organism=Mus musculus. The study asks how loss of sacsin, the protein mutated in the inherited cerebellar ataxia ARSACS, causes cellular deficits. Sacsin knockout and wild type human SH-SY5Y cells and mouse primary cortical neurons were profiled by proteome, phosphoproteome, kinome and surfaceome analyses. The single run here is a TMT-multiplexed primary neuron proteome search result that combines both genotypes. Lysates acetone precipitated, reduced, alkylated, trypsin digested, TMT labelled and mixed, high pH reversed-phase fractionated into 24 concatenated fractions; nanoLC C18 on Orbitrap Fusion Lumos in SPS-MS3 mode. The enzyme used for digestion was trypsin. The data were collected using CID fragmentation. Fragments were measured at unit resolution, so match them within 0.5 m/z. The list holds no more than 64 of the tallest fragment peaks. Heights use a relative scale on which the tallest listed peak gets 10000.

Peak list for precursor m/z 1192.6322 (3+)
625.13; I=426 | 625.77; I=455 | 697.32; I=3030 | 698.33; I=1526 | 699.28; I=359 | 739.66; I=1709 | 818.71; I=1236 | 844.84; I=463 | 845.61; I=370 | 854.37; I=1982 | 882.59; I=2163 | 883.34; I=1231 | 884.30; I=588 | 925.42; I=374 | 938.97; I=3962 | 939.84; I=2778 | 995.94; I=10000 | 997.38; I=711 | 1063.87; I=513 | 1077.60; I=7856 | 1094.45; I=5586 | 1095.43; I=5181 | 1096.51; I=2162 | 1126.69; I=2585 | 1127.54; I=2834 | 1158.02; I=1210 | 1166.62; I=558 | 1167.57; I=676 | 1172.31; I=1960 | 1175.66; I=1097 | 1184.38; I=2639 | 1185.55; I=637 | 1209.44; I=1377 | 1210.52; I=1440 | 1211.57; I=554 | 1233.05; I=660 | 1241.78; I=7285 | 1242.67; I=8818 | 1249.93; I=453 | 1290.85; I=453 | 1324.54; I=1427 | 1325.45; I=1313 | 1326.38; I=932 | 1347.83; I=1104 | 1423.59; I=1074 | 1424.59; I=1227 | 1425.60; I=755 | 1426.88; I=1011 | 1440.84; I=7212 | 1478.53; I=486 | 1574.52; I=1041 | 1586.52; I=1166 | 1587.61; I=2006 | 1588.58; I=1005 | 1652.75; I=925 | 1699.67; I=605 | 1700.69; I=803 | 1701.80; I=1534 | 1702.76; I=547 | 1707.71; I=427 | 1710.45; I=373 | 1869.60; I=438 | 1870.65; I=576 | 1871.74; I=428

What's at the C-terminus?
R = arginine.

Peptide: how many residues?
28 residues.

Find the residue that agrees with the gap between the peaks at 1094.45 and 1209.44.
A residue mass of 115.03, that of aspartate (D), matches the observed gap of 114.99.

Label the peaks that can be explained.
697.32 y7, 997.38 y9 +NW, 1094.45 y10 +P, 1209.44 y11 +D, 1324.54 y12 +D, 1423.59 y13 +V, 1586.52 y14 +Y, 1699.67 y15 +L, 625.13 b6^2, 739.66 b8^2 +VE, 818.71 b10^2 +GT, 854.37 b11^2 +A, 882.59 b12^2 +G, 938.97 b13^2 +L, 995.94 b14^2 +L, 1126.69 b16^2 +YV, 1184.38 b17^2 +D, 1241.78 b18^2 +D, 1701.80 b27^2, 698.33 y7 isotope, 1325.45 y12 isotope

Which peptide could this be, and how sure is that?
(+229.16)-EEFK(+229.16)QEVEGTAGLLYVDDPNWPGIGVVR
Assignment confidence: 0.99
Also possible: none